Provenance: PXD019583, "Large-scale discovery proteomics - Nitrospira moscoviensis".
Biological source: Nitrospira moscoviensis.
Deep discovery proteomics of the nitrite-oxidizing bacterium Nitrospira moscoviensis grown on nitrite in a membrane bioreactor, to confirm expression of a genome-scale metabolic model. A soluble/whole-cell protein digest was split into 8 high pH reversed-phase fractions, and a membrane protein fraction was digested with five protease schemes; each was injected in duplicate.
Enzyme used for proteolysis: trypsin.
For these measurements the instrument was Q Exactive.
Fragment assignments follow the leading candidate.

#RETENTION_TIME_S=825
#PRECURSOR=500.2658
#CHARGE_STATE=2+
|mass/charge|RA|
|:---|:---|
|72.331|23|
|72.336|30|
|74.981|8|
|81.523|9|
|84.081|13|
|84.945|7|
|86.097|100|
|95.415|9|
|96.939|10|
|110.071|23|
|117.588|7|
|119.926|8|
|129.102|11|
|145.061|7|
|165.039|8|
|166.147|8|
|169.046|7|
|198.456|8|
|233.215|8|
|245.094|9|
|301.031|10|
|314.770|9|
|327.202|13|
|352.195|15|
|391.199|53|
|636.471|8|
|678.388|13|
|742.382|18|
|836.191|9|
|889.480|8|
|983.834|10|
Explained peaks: L/I immonium = 86.097, y3 = 391.199, H immonium = 110.071, y6 = 742.382, internal-TLH = 352.195, y6-CH4SO = 678.388, K-NH3 immonium = 84.081, y3-CH4SO = 327.202, y1-H2O = 129.102, internal-PM(ox) = 245.094, b2 = 145.061
Proposed sequence: SGLTLHPM(ox)K
Confidence in the match: good, 90%
Elemental formula: C43H74N12O13S
Calculated mass: 998.5219 Da
Precursor mass error: -4.9 ppm
Matched intensity: 57%
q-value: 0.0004
Protein: Nitrogen regulatory protein P-II (glnB, A0A0K2GJU3)
Protein's organism: Nitrospira moscoviensis
Neutral mass: 998.517 Da
Residues whose order the peaks leave open: S1-G2, T4-H6, P7-K9